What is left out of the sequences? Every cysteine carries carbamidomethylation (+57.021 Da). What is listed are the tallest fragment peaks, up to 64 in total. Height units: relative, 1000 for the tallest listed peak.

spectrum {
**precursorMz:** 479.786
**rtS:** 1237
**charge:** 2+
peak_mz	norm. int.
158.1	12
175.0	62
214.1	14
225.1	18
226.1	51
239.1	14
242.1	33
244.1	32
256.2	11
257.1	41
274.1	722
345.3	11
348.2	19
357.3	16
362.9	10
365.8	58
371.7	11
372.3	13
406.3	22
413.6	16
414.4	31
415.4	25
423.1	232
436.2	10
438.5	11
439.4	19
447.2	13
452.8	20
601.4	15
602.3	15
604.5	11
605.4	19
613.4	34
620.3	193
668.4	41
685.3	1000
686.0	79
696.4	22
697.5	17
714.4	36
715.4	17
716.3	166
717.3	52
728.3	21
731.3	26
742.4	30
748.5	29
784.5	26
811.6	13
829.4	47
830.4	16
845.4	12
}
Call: unknown

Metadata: Species listed for the study: Mus musculus and Rattus norvegicus. Conditions of this sample: method: Orbitrap Elite, nanoLC-MS/MS, CID top-10, positive; genotype: wild type; treatment: affinity purification with anti-GluA1-4 antibody mix. Proteins were proteolysed with trypsin. Precursors were fragmented using CID. Fragment tolerance: 0.5 m/z.